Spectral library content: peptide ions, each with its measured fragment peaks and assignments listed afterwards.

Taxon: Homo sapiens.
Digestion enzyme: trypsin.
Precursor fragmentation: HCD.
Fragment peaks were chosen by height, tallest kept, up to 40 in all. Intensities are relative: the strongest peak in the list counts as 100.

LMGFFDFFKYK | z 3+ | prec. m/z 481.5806
120.082:100% (Imm-F)
124.113:11%
129.103:24% (y1-H2O)
130.087:5% (y1-NH3)
147.113:6% (y1)
169.134:92%
177.103:46% (int GF-CO)
189.070:7% (int MG)
205.098:13% (int GF)
217.100:3%
217.138:37% (a2)
235.109:8% (int FD-CO)
245.133:5% (b2)
263.104:15% (int FD)
267.150:11% (int FF-CO)
276.172:12% (int FK)
292.167:5% (y2-H2O)
295.146:4% (int FF)
307.145:3%
310.177:18% (y2)
336.139:7% (int MGF)
352.167:3% (int GFF)
410.173:16% (int FFD)
420.262:3% (y3-H2O)
438.273:13% (y3)
467.191:4% (int GFFD)
497.758:9% (y7 2+)
529.246:4%
557.242:3% (int FFDF)
571.294:4% (y8 2+)
585.342:15% (y4)
586.332:4%
599.803:8% (y9 2+)
701.333:5%
732.411:22% (y5)
830.404:3% (y6-NH3)
847.438:29% (y6)
849.429:6%
994.508:28% (y7)
1198.598:5% (y9)
Probability correct: 0.99

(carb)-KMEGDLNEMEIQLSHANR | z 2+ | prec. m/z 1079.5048
110.071:13% (Imm-H)
129.103:57%
147.059:22%
175.119:28% (y1)
289.162:26% (y2)
300.156:11%
302.099:11% (int EGD)
303.149:52% (b2)
304.097:22%
360.200:47% (y3)
361.119:10%
414.181:24% (b3-H2O)
432.191:29% (b3)
476.145:38%
489.214:10% (b4)
497.259:46% (y4)
584.291:95% (y5)
586.230:16% (b5-H2O)
604.240:46% (b5)
689.330:16% (a6)
697.375:60% (y6)
717.326:21% (b6)
808.409:14% (y7-NH3)
825.434:100% (y7)
831.368:12% (b7)
938.520:75% (y8)
960.409:12% (b8)
1062.477:11%
1067.561:70% (y9)
1070.498:29% (parent-H2O 2+)
1070.995:68% (parent-NH3 2+)
1091.454:14% (b9)
1198.602:82% (y10)
1220.491:16% (b10)
1327.645:30% (y11)
1424.664:15% (y12-NH3)
1441.689:59% (y12)
1554.766:26% (y13)
1726.821:19% (y15)
1855.863:16% (y16)
Probability correct: 0.99